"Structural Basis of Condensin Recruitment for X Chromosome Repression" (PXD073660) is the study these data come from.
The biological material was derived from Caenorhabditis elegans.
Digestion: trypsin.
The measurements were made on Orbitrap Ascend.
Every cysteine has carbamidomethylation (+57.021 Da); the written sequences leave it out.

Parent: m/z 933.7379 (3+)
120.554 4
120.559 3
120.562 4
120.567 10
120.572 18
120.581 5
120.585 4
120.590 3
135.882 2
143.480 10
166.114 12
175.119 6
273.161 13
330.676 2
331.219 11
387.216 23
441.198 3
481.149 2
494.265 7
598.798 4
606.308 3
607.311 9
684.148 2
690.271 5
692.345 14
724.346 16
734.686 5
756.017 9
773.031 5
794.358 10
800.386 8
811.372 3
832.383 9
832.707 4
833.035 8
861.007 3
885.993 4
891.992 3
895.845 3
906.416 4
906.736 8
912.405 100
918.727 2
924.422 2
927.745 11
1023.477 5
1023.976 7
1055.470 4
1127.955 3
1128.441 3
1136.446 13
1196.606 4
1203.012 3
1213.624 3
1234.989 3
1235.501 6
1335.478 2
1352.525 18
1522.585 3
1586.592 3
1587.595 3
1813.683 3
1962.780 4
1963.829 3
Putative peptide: TSDDDRPYADTDSM[Oxidation]PEVDLDVDRR
Probability correct: 90%
Calculated mass: 2798.1937 Da
Mass error: -0.7 ppm
Backbone bonds with an ion: 11 of 23
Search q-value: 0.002
Source protein: Chromosome condensation protein dpy-27 (dpy-27, P48996)
Protein positions: 10-33
Neutral mass: 2798.192 Da
Peptide ends: one end was not made by the enzyme
Annotated peaks:
120.554 4 n/a
120.559 3 n/a
120.562 4 n/a
120.567 10 n/a
120.572 18 n/a
120.581 5 n/a
120.585 4 n/a
120.590 3 n/a
135.882 2 n/a
143.480 10 n/a
166.114 12 y2²⁺
175.119 6 y1
273.161 13 y4²⁺
330.676 2 y5²⁺
331.219 11 y2
387.216 23 y6²⁺
441.198 3 internal PEVD
481.149 2 n/a
494.265 7 y8²⁺
598.798 4 y10-NH3²⁺
606.308 3 n/a
607.311 9 y10²⁺
684.148 2 n/a
690.271 5 b6
692.345 14 y12-CH4SO²⁺
724.346 16 y12²⁺
734.686 5 n/a
756.017 9 n/a
773.031 5 n/a
794.358 10 n/a
800.386 8 y14-CH4SO²⁺
811.372 3 n/a
832.383 9 y14²⁺
832.707 4 y21³⁺
833.035 8 y21³⁺ isotope
861.007 3 n/a
885.993 4 n/a
891.992 3 n/a
895.845 3 n/a
906.416 4 n/a
906.736 8 n/a
912.405 100 p-CH4SO³⁺
918.727 2 n/a
924.422 2 n/a
927.745 11 n/a
1023.477 5 y18-CH4SO²⁺
1023.976 7 y18-CH4SO²⁺ isotope
1055.470 4 y18²⁺
1127.955 3 b20²⁺
1128.441 3 n/a
1136.446 13 b10
1196.606 4 n/a
1203.012 3 n/a
1213.624 3 y10
1234.989 3 b22²⁺
1235.501 6 b22²⁺ isotope
1335.478 2 n/a
1352.525 18 b12
1522.585 3 b14-CH4SO
1586.592 3 b14
1587.595 3 b14 isotope
1813.683 3 n/a
1962.780 4 b18-CH4SO
1963.829 3 n/a